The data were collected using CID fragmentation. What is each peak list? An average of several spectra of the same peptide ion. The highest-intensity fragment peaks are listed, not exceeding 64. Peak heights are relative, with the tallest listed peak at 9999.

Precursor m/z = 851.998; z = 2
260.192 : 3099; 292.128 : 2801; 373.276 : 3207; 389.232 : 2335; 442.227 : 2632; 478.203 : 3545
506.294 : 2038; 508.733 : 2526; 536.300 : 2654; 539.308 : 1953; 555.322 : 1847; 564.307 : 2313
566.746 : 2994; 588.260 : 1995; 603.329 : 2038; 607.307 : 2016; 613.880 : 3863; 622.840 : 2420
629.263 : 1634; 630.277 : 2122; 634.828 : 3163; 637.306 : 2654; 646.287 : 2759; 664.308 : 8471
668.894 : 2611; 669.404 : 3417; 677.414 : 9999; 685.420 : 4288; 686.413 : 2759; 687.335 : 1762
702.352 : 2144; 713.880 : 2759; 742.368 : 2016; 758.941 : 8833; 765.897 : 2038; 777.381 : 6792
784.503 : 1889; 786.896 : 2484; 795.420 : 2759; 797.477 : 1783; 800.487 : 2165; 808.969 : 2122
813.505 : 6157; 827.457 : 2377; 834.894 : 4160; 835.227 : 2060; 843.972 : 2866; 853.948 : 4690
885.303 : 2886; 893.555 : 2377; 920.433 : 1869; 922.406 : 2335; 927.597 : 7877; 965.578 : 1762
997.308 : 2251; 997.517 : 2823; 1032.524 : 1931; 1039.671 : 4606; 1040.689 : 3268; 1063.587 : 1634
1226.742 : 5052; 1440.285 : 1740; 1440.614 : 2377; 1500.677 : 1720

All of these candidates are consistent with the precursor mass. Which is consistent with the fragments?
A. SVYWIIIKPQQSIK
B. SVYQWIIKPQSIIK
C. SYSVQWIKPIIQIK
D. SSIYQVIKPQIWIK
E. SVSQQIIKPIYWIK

B, that is, SVYQWIIKPQSIIK.

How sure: 99%
Peaks accounted for:
677.414	y11²⁺
758.941	y12²⁺
664.308	b5
777.381	b6
813.505	y7
1039.671	y9
685.420	y6
478.203	int(YQW)
669.404	y11-NH3²⁺ iso1
1040.689	y9 iso1
373.276	y3
260.192	y2
646.287	b5-H2O
686.413	y6 iso1
713.880	b12-NH3²⁺
668.894	y11-NH3²⁺
539.308	int(PQSII)